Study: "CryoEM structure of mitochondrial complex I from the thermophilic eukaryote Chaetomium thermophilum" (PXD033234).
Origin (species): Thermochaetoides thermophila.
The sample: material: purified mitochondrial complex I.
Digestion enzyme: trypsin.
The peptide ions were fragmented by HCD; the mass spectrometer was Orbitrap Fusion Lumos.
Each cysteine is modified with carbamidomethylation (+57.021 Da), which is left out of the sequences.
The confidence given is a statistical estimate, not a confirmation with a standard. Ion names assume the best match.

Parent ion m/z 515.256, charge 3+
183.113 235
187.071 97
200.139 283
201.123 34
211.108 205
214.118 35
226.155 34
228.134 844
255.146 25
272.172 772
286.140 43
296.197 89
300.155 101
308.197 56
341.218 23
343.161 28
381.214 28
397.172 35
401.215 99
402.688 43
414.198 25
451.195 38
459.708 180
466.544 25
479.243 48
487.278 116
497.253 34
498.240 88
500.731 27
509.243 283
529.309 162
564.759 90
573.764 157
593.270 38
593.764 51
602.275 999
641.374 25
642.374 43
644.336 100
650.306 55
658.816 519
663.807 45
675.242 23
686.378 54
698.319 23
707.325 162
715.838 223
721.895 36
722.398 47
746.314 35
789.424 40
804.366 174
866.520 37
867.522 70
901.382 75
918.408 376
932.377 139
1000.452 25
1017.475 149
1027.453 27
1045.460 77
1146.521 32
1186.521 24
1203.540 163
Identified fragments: 272.172: y2 | 401.215: y3 | 529.309: y4 | 644.336: y5 | 804.366: y6 | 402.688: y6++ | 918.408: y7 | 459.708: y7++ | 1017.475: y8 | 509.243: y8++ | 1146.521: y9 | 573.764: y9++ | 1203.540: y10 | 602.275: y10++ | 658.816: y11++ | 715.838: y12++ | 228.134: b2 | 341.218: b3 | 255.146: y2-NH3 | 901.382: y7-NH3 | 451.195: y7-NH3++ | 1000.452: y8-NH3 | 500.731: y8-NH3++ | 564.759: y9-H2O++ | 1186.521: y10-NH3 | 593.270: y10-H2O++ | 593.764: y10-NH3++ | 650.306: y11-NH3++ | 707.325: y12-NH3++ | 211.108: b2-NH3 | 381.214: b4-NH3 | 200.139: a2 | 187.071: int(GE) | 214.118: int(VN) | 286.140: int(GEV) | 300.155: int(IGE) | 343.161: int(EVN) | 414.198: int(NIGE)
Interpretation: LNIGEVNCDKEPR
Probability: 0.99
Elemental formula: C63H106N20O23S
Theoretical neutral mass: 1542.7460 Da
Bond coverage: 11 of 12
Protein: Thioredoxin domain-containing protein (CTHT_0038460, G0S8L0)
Residues: 341-353
Measured neutral mass: 1542.746 Da
Order not shown by the fragments: P12-R13